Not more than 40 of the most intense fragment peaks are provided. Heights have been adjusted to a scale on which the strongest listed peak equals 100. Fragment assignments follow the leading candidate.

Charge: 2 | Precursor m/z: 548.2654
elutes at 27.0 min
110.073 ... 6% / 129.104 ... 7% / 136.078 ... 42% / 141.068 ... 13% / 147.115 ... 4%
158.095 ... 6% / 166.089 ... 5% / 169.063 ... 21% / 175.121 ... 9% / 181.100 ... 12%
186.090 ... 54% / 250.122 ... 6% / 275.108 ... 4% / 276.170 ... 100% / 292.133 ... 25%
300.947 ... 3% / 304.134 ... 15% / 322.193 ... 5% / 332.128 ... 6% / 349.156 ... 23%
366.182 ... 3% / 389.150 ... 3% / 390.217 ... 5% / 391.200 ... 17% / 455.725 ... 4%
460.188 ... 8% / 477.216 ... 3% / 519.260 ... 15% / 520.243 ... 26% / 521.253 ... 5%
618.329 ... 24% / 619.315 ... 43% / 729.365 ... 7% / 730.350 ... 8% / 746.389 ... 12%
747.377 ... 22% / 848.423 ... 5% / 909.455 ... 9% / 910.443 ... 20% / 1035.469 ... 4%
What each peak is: 175.121 y1, 276.170 y2, 391.200 y3, 520.243 y4, 619.315 y5, 747.377 y6, 910.443 y7, 455.725 y7²⁺, 186.090 b2, 349.156 b3, 477.216 b4, 729.365 y6-H2O, 730.350 y6-NH3, 169.063 b2-NH3, 332.128 b3-NH3, 460.188 b4-NH3, 158.095 a2, 292.133 int YQ, 136.078 imm. Y
Top hit: ANYQVEN(+0.98)TR
Confidence in the match: confident
Modified residues: deamidation on N7; Molecular formula: C45H70N14O18; Monoisotopic mass: 1094.4993 Da; Precursor error: +15.5 ppm; Intensity explained: 73%; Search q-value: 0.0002; Protein match: DNA-directed RNA polymerase subunit alpha (rpoA, A0A1D2KUK9); Protein positions: 176-184; Species: Brochothrix thermosphacta; Measured neutral mass: 1094.516 Da

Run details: Sample details: material: bacterial cells; medium: meat simulation medium; time: exponential growth phase. Digestion enzyme: trypsin. Spectra were acquired by HCD fragmentation; the instrument was Q Exactive HF-X.